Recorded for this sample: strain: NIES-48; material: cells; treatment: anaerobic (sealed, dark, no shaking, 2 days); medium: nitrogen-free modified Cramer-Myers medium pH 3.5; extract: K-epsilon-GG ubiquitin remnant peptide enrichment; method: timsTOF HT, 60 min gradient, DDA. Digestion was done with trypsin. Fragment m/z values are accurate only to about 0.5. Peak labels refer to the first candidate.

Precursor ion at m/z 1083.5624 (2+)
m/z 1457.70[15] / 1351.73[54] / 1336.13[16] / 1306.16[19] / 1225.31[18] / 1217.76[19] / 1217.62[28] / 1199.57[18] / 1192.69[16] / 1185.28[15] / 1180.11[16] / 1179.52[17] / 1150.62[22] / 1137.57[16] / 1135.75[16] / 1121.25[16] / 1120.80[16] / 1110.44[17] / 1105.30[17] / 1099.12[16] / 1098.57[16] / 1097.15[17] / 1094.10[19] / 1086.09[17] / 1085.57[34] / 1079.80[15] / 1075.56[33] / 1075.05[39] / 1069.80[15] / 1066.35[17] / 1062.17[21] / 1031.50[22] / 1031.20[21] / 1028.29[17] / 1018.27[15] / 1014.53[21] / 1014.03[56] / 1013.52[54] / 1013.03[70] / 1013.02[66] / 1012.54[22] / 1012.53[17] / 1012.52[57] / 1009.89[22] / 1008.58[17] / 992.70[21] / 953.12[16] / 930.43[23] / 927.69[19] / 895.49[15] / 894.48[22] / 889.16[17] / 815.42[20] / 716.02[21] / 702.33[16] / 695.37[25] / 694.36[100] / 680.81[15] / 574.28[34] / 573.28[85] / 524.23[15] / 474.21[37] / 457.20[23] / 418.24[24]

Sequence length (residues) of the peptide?
The peptide is 20 residues long.

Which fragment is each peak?
y6 694.36, b6 573.28, y18^2 1013.03, y12 1351.73, b10-H2O 1013.52, b5 474.21, b6 isotope 574.28, y6 isotope 695.37, y4 418.24, b9 930.43, y8 894.48, b10 1031.50, b8 815.42, b7 702.33, y10 1135.75, y8 isotope 895.49

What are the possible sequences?
- AAPSFVELDTQLSIFETGIK: 99%

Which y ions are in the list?
y4, y6, y8, y10, y12 and y18.